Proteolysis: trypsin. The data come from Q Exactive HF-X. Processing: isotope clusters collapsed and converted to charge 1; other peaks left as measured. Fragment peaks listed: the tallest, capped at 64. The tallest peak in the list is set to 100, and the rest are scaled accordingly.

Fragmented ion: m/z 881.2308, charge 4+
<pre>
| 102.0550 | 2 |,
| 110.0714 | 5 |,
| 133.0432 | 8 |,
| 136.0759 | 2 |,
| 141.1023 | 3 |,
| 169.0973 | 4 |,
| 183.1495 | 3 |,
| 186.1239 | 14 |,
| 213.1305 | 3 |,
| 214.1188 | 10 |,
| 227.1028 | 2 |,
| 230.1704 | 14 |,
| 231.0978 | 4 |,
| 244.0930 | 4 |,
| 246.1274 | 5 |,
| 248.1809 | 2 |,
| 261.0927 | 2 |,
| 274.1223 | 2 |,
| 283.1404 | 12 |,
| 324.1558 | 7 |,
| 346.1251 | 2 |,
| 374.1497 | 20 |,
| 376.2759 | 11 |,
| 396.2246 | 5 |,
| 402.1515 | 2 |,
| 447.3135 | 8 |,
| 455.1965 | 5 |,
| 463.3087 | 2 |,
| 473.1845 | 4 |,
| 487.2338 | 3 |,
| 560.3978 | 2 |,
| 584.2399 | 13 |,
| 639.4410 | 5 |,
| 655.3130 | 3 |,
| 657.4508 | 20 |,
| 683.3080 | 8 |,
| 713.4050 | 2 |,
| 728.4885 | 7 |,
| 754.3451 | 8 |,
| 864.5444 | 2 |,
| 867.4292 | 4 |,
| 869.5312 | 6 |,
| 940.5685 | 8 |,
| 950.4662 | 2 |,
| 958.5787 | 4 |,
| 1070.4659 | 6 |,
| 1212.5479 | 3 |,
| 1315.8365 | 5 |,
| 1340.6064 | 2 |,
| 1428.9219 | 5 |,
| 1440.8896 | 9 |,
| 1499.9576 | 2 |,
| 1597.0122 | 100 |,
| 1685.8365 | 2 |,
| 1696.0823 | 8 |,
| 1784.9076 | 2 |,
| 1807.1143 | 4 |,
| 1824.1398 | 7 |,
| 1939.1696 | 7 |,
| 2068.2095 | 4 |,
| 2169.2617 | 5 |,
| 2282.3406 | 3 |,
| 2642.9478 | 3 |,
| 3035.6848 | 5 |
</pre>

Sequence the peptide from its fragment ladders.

From precursor m/z 881.2308 and charge 4+, the neutral mass comes to 3520.894 Da.

y ladder, read from the C-terminal end, beginning with water plus a proton (19.018):
y1 376.2759: +357.2581 = K(+229.16)
y2 447.3135: +71.0376 = A
y3 560.3978: +113.0843 = L/I
y4 657.4508: +97.0530 = P
y5 728.4885: +71.0377 = A
y7 958.5787: +230.0902 = tentatively E + T, or M + V, order unknown
y8 1315.8365: +357.2578 = K(+229.16)
y9 1428.9219: +113.0854 = L/I
y10 1499.9576: +71.0357 = A
y11 1597.0122: +97.0546 = P
y12 1696.0823: +99.0701 = V
y13 1824.1398: +128.0575 = Q
y14 1939.1696: +115.0298 = D
y15 2068.2095: +129.0399 = E
y16 2169.2617: +101.0522 = T
y17 2282.3406: +113.0789 = L/I
y ion 3035.6848: +753.3442 = a gap (residues unknown)
From the final y ion to the whole peptide (MH+): 486.22 = a gap (residues unknown)

b series from the N-terminal end, starting value H+ (1.007):
b2 214.1188: +213.1115 = tentatively G + R, or N + V, order unknown
b3 374.1497: +160.0309 = C(+57.02)
b4 487.2338: +113.0841 = L/I
b ion 1070.4659: +583.2321 = a gap (residues unknown)

Given the precursor mass, the b ion at 1070.4659 and the y ion at 2282.3406 break bonds that are 170.10 apart: tentatively A + V, or G + L/I, order unknown

These steps get as far as [213.1115 Da]C(+57.02)L[583.2321 Da][170.10 Da]LTEDQVPALK(+229.16)[230.0902 Da]APLAK(+229.16), leaving the gaps open. Mass does not tell L from I, so L stands for either.

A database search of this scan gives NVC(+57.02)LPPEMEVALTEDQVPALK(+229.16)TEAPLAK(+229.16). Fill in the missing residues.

NV weighs 213.111, for the gap of 213.1115.
PPEME weighs 583.231, for the gap of 583.2321.
VA weighs 170.106, for the gap of 170.10.
TE weighs 230.090, for the gap of 230.0902.
The peptide's calculated mass is 3520.893 Da.

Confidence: 0.99
Annotation: 376.2759 y_1; 447.3135 y_2; 560.3978 y_3; 657.4508 y_4; 728.4885 y_5; 958.5787 y_7; 1315.8365 y_8; 1428.9219 y_9; 1499.9576 y_10; 1597.0122 y_11; 1696.0823 y_12; 1824.1398 y_13; 1939.1696 y_14; 2068.2095 y_15; 2169.2617 y_16; 2282.3406 y_17; 3035.6848 y_24; 214.1188 b_2; 374.1497 b_3; 487.2338 b_4; 1070.4659 b_9; 639.4410 y_4-18; 940.5685 y_7-18; 1807.1143 y_13-17; 186.1239 a_2; 141.1023 internal PA-28; 169.0973 internal PA; 227.1028 internal PE; 231.0978 internal TE; 244.0930 internal DQ; 246.1274 internal C(+57.02)L-28; 261.0927 internal EM; 274.1223 internal C(+57.02)L; 324.1558 internal PPE; 346.1251 internal TED; 396.2246 internal QVPA; 455.1965 internal PPEM; 584.2399 internal PPEME; 683.3080 internal PPEMEV; 869.5312 internal PALK(+229.16)TE; 102.0550 immonium E; 133.0432 immonium C(cam); 230.1704 cleaved tag